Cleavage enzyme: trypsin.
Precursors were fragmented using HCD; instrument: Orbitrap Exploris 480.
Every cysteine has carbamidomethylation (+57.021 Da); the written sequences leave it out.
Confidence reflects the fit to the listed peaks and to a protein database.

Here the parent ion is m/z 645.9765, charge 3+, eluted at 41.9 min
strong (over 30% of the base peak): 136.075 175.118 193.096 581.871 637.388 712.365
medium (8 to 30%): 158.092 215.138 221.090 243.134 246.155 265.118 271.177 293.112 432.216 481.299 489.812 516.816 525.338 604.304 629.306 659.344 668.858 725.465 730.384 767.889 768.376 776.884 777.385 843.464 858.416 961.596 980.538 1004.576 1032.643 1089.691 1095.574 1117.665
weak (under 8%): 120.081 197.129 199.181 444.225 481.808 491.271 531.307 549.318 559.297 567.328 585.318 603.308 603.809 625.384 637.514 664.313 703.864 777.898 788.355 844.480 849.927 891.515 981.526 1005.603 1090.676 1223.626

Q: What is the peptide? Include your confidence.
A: GYYESLQDHLANIGEAR
Probability correct: 0.99

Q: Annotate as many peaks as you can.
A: y1 +R (175.118), y2 +A (246.155), y4 +GE (432.216), y6 +NI (659.344), y7 +A (730.384), y8 +L (843.464), y9 +H (980.538), y11 +QD (1223.626), y12^2 +L (668.858), y13^2 +S (712.365), y14^2 +E (776.884), y15^2 +Y (858.416), b2 +GY (221.090), y1-17 (158.092), y11-18^2 (603.308), y13-17^2 (703.864), y14-18^2 (767.889), y14-17^2 (768.376), a2 (193.096), int(YE-28) (265.118), int(YE) (293.112), imm Y (136.075), y11-18^2 iso1 (603.809), y14^2 iso1 (777.385)

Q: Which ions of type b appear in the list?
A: b2.

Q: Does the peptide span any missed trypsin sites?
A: No missed sites.